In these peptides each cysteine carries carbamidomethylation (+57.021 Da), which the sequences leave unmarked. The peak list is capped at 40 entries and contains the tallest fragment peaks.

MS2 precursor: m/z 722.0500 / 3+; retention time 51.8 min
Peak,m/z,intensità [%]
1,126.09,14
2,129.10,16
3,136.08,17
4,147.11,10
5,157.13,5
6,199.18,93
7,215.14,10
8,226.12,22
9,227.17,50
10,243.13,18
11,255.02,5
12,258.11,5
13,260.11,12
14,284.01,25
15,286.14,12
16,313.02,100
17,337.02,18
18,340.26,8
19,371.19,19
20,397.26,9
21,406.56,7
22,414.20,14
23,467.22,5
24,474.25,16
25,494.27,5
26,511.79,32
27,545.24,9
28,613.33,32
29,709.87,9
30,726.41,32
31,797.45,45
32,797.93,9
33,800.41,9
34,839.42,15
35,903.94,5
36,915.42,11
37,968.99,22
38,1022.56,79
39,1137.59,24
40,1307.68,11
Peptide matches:
- LILEQMQK[+43.0058]DPQALSEHLK - 60%
- [+43.0058]-LILEQMQKDPQALSEHLK - 40%
Protein match: Stress-induced-phosphoprotein 1 (STIP1, P31948); Position in protein: 506-523; Protein's organism: Homo sapiens
Fragment ions, taking the likeliest candidate:
  147.11 y1
  397.26 y3
  613.33 y5
  726.41 y6
  797.45 y7
  1022.56 y9
  511.79 y9^2
  1137.59 y10
  227.17 b2
  340.26 b3
  129.10 y1-H2O
  709.87 y12-H2O^2
  903.94 y15-H2O^2
  839.42 b7-NH3
  199.18 a2
  215.14 internal-LE-CO
  226.12 internal-PQ
  243.13 internal-LE
  258.11 internal-EQ
  260.11 internal-QM
  371.19 internal-LEQ
  467.22 internal-LSEH

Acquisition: Source species: Homo sapiens. Digestion was done with trypsin. Precursor fragmentation: HCD.